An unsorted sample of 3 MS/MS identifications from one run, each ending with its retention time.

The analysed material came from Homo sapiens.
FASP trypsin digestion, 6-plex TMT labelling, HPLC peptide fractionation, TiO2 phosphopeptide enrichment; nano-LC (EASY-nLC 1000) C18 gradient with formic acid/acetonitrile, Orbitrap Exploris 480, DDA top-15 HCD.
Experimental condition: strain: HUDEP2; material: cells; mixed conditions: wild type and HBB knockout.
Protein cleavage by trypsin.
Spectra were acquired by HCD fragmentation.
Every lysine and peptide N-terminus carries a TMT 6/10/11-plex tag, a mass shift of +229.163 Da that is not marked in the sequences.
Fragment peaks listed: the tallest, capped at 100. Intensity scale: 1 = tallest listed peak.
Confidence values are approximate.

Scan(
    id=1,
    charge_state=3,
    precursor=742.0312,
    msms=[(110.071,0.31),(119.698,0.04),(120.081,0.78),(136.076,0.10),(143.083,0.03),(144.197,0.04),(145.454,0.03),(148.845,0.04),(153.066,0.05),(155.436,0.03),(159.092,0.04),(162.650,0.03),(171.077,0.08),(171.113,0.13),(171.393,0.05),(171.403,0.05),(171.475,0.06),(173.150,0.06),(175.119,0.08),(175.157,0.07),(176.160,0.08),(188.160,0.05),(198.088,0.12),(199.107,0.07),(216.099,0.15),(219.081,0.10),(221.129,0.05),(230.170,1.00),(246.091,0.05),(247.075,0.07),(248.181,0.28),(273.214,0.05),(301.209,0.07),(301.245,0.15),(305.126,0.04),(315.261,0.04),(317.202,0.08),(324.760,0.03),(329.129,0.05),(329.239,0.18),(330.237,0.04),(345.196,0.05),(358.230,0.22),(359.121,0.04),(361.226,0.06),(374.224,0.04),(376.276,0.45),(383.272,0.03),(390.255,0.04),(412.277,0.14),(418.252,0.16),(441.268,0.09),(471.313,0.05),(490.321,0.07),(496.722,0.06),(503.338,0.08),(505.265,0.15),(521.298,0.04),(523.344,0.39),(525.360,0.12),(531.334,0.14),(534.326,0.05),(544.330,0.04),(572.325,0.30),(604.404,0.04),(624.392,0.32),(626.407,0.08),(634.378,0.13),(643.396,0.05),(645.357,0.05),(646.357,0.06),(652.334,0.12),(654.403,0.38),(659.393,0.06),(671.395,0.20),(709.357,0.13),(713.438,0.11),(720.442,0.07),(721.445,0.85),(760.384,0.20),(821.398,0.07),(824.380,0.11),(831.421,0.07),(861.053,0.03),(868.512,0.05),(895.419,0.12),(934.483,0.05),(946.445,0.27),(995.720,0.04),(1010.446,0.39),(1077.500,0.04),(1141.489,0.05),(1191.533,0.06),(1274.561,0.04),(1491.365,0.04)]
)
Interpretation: QM[Oxidation]FGN[Deamidated]ADMNTFPTFK - confident
Annotated peaks: 120.08 [F immonium] | 230.17 [cleaved tag] | 330.24 [a1] | 358.23 [b1] | 359.12 [int(GN[Deamidated]AD)] | 361.23 [y4++] | 376.28 [y1] | 441.27 [b2-CH4SO] | 505.27 [b2] | 523.34 [y2] | 624.39 [y3] | 645.36 [b4-CH4SO] | 652.33 [b3] | 709.36 [b4] | 721.45 [y4] | 760.38 [b5-CH4SO] | 824.38 [b5] | 831.42 [b6-CH4SO] | 868.51 [y5] | 895.42 [b6] | 946.45 [b7-CH4SO] | 1010.45 [b7] | 1141.49 [b8] | 1191.53 [b9-CH4SO]
Eluted at 98.2 min

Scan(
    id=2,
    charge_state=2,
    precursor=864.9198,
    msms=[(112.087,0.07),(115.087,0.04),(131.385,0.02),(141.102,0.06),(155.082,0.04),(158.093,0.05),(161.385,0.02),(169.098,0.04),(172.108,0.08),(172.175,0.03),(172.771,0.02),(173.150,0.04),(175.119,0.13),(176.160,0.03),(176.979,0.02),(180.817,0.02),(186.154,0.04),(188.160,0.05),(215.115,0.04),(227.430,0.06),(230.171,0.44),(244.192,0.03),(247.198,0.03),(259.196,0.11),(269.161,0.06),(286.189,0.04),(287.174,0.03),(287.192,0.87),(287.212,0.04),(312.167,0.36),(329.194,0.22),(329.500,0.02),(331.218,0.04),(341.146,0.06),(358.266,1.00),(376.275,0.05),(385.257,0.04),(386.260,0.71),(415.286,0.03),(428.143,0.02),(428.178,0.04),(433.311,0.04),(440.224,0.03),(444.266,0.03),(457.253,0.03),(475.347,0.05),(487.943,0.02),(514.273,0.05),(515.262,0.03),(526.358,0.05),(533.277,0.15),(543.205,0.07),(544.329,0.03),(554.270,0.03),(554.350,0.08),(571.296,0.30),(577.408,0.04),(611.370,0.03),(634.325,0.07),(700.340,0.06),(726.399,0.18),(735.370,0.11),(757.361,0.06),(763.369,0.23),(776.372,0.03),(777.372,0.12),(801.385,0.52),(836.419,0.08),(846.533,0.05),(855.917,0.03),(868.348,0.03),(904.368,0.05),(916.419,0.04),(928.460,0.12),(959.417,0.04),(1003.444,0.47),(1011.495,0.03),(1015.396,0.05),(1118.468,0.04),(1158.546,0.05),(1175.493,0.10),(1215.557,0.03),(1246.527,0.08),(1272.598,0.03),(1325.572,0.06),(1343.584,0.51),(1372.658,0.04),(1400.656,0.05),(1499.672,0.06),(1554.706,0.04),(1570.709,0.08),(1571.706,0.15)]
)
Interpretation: GVPAGN[Deamidated]SDTEGGQPGR - confident
Annotated peaks: 112.09 [R-NH3 immonium] | 141.10 [int(PA-CO)] | 155.08 [int(PG)] | 158.09 [y1-NH3] | 169.10 [int(PA)] | 175.12 [y1] | 215.12 [y2-NH3] | 230.17 [cleaved tag] | 259.20 [a1] | 287.19 [b1] | 312.17 [y3-NH3] | 329.19 [y3] | 341.15 [int(PAGN[Deamidated])] | 358.27 [a2] | 386.26 [b2] | 428.18 [int(PAGN[Deamidated]S)] | 440.22 [y4-NH3] | 457.25 [y4] | 514.27 [y5] | 526.36 [a4] | 543.21 [int(PAGN[Deamidated]SD)] | 554.27 [y6-NH3] | 554.35 [b4] | 571.30 [y6] | 611.37 [b5] | 700.34 [y7] | 726.40 [b6] | 801.39 [y8] | 855.92 [prec-H2O++] | 916.42 [y9] | 928.46 [b8] | 1003.44 [y10] | 1011.50 [b9-H2O] | 1118.47 [y11] | 1158.55 [b10] | 1175.49 [y12] | 1215.56 [b11] | 1246.53 [y13] | 1272.60 [b12] | 1325.57 [y14-H2O] | 1343.58 [y14] | 1372.66 [a13] | 1400.66 [b13] | 1554.71 [b15]
Eluted at 32.6 min

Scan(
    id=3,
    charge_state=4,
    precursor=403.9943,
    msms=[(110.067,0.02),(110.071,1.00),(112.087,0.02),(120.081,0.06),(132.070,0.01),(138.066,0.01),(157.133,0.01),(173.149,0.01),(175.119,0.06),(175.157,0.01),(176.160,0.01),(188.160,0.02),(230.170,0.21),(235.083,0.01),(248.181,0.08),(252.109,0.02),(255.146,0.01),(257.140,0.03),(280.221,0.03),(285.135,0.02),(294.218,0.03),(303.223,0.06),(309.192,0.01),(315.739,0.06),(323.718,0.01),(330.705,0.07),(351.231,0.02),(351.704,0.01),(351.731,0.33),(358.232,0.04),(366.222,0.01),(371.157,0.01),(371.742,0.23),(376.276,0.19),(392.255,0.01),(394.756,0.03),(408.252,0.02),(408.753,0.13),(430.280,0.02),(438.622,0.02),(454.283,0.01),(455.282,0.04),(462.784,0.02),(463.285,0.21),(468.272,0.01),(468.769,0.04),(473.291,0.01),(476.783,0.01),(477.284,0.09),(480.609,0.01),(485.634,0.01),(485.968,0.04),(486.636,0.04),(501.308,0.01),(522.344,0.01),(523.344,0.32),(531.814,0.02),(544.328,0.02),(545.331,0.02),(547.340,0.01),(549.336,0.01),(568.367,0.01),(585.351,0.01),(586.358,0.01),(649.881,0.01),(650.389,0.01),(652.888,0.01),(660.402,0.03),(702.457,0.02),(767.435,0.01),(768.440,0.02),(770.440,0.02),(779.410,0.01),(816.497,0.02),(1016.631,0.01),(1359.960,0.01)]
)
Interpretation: KN[Deamidated]NHHFK - confident
Annotated peaks: 110.07 [H immonium] | 120.08 [F immonium] | 230.17 [cleaved tag] | 252.11 [int(NH)] | 257.14 [int(HF-CO)] | 285.14 [int(HF)] | 294.22 [b1++] | 330.71 [y3++] | 351.73 [b2++] | 376.28 [y1] | 408.75 [b3++] | 468.27 [b4-H2O++] | 468.77 [b4-NH3++] | 477.28 [b4++] | 523.34 [y2] | 660.40 [y3] | 702.46 [b2] | 816.50 [b3]
Eluted at 27.5 min